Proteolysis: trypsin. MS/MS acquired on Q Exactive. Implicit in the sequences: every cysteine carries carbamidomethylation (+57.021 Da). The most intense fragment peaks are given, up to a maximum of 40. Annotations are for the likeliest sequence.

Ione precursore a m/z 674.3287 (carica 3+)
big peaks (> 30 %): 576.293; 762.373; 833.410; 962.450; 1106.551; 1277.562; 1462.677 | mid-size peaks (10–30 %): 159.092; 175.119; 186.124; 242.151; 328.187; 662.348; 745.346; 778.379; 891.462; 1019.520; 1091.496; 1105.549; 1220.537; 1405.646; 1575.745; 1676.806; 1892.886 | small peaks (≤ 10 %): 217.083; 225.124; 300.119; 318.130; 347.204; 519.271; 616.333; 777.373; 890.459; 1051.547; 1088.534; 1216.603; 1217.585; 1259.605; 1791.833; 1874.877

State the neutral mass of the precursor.
2019.964 Da [(m/z − 1.00728) × 3].

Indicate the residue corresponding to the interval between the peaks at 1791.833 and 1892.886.
Delta = 101.053; match: threonine (T) (residue mass 101.048).

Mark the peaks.
175.12 = y1 +R; 519.27 = y4 +NMV; 576.29 = y5 +G; 762.37 = y6 +W; 833.41 = y7 +A; 962.45 = y8 +E; 1091.50 = y9 +E; 1220.54 = y10 +E; 1277.56 = y11 +G; 1405.65 = y12 +K; 1462.68 = y13 +G; 1676.81 = y15 +TL; 1791.83 = y16 +D; 1892.89 = y17 +T; 616.33 = b6; 1259.61 = b12; 745.35 = y6-NH3; 1874.88 = y17-H2O; 186.12 = GK internal; 217.08 = TD internal; 300.12 = TDT-H2O internal; 318.13 = TDT internal; 159.09 = immonium W

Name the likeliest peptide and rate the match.
KTDTLGKGEEEAWGNMVR (confident, 99%)
Likely co-fragmented peptide: IQSGALDLSDTAR (2+, m/z 673.85): 242.15 = b2; 347.20 = y3; 662.35 = y6; 777.37 = y7; 890.46 = y8; 1105.55 = y11